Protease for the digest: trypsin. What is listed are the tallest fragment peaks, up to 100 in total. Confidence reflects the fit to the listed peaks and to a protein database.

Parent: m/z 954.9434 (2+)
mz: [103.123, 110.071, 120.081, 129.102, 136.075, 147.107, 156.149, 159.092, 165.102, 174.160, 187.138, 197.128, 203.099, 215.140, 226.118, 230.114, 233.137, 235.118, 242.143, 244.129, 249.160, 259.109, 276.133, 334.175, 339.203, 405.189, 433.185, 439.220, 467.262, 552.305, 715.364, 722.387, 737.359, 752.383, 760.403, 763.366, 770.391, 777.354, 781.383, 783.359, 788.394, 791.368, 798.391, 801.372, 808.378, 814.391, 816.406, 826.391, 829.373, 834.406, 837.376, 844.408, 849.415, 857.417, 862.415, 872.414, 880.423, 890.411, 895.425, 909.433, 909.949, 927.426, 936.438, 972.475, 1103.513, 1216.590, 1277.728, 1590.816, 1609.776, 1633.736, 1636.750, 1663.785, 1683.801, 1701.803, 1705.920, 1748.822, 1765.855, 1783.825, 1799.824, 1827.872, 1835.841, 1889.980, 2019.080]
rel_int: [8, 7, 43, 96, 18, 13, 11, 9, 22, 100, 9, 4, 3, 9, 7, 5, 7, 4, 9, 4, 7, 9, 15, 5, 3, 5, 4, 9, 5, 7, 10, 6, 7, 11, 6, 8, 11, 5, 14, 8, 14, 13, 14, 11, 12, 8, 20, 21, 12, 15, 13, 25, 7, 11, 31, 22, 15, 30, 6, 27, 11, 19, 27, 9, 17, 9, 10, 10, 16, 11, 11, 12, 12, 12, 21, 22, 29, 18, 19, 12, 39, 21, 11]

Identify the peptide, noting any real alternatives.
1. FQSNTDLMEQYLYEK, 90%

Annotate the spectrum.
120.08 = immonium F | 129.10 = y1-H2O | 136.08 = immonium Y | 259.11 = b2-NH3 | 276.13 = b2 | 439.22 = y3 | 552.31 = y4 | 715.36 = y5 | 808.38 = y13-H2O++ | 826.39 = y6-NH3 | 872.41 = y14-H2O++ | 972.48 = y7 | 1103.51 = y8 | 1216.59 = y9 | 1633.74 = b13